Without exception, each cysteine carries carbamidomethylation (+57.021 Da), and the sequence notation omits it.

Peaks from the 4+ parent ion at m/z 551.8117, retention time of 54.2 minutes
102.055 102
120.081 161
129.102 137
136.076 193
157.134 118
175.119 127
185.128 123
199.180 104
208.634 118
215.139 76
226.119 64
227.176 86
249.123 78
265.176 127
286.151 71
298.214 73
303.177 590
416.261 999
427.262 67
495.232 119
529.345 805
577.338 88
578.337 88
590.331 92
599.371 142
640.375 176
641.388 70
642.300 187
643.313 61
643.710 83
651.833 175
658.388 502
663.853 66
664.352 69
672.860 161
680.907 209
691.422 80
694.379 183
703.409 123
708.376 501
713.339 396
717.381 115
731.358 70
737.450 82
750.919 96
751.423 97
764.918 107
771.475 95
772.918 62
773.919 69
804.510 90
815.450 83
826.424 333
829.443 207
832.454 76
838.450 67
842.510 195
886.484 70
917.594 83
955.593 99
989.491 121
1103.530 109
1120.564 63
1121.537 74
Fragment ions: y1 +R (175.119) | y2 +Q (303.177) | y3 +L (416.261) | y3^2 (208.634) | y4 +L (529.345) | y4^2 (265.176) | y5 +E (658.388) | y6 +I (771.475) | y7 +A (842.510) | y8 +I (955.593) | y10^2 +NK (599.371) | y11^2 +Y (680.907) | y12^2 +L (737.450) | b6 (731.358) | b9 +LYN (1121.537) | b12^2 +KIA (717.381) | b13^2 +I (773.919) | b14^2 +E (838.450) | y2-NH3 (286.151) | y5-H2O (640.375) | b4-H2O (495.232) | b5-H2O (642.300) | b6-H2O (713.339) | b7-H2O (826.424) | b8-H2O (989.491) | b9-H2O (1103.530) | b11-H2O^2 (672.860) | b12-H2O^2 (708.376) | b13-H2O^2 (764.918) | b14-H2O^2 (829.443) | b15-NH3^2 (886.484) | a1 (102.055) | a2 (249.123) | int AL-CO (157.134) | int AL (185.128) | int LL-CO (199.180) | int LL (227.176) | int IAI (298.214) | immonium F (120.081) | immonium Y (136.076)
Match: EFVHFALYNKIAIELLQR
Confidence in the match: 0.99
Alternative assignments: none found
PTMs: none
Precursor error: +1.1 ppm
Backbone bonds with an ion: 12 of 17
Residues the ladder does not order: E1-A6

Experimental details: The method of fragmentation was HCD. The peptides are synthetic standards.